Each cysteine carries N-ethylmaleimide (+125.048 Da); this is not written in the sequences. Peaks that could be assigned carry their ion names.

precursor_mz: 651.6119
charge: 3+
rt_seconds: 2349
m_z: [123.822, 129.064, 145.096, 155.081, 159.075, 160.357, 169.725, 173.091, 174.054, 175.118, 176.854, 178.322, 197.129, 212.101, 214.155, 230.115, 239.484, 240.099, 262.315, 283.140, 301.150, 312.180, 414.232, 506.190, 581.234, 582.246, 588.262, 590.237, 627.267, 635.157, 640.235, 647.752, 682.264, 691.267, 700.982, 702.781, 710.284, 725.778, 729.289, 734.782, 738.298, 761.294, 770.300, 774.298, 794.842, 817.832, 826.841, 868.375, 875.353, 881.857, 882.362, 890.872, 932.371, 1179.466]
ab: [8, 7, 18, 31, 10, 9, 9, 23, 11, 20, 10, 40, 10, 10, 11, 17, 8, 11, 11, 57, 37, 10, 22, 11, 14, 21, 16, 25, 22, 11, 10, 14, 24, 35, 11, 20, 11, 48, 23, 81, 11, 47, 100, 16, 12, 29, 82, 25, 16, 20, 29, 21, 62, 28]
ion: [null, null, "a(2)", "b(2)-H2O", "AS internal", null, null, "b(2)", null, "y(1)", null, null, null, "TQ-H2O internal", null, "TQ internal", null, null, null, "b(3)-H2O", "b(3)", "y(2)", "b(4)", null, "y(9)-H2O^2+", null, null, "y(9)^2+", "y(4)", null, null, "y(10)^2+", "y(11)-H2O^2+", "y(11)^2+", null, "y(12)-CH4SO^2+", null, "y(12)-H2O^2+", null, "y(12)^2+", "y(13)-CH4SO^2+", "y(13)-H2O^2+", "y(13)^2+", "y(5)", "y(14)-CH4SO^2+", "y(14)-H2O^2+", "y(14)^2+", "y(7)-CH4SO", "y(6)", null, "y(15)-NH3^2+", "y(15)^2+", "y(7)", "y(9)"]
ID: ATQLASSDGW(kyn)GTM(ox)CSHR
Match confidence: 0.85
Modified residues: oxidation to kynurenine on W10 and oxidation on M13
Monoisotopic mass: 1951.8153 Da
Error: -0.7 ppm
Bond coverage: 13 of 16

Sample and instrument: Species listed for the study: Yarrowia lipolytica and Rhodotorula toruloides. Sample conditions: strain: IFO0880; material: cells; method: label-free data-dependent acquisition, Orbitrap Fusion Lumos. Digestion of the proteins employed trypsin. Fragmentation used: HCD.